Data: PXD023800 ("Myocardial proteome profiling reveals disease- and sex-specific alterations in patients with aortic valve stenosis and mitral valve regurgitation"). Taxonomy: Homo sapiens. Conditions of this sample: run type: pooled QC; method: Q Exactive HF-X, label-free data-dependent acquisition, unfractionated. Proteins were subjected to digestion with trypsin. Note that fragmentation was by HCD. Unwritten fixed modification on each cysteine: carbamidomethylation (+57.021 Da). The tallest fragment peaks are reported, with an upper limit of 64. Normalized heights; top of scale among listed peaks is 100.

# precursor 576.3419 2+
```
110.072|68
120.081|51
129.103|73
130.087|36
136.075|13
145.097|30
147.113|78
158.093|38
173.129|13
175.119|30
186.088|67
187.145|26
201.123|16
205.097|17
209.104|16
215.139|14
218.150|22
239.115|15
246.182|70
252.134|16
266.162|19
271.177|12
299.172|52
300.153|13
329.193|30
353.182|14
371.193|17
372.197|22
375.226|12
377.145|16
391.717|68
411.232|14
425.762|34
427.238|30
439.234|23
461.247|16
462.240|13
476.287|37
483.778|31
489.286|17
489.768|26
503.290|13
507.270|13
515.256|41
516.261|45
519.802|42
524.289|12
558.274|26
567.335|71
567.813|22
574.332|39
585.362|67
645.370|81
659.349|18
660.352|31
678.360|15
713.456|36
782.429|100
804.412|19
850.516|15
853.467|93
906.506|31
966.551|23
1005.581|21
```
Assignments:
mz,ion
147.113,y1
246.182,y2
375.226,y3
585.362,y5
713.456,y6
850.516,y7
425.762,y7^2
476.287,y8^2
519.802,y9^2
201.123,b2
439.234,b4
906.506,b8
1005.581,b9
503.290,b9^2
129.103,y1-18
130.087,y1-17
173.129,a2
110.072,imm. H
Candidate peptides: {"LSTHKPIEVK": "99%"}
Modified residues: none
Elemental formula: C52H90N14O15
Calculated mass: 1150.6710 Da
Precursor mass error: -1.5 ppm
Matched intensity: 33%
Bond coverage: 8 of 9
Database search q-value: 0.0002
Specificity: one end was not made by the enzyme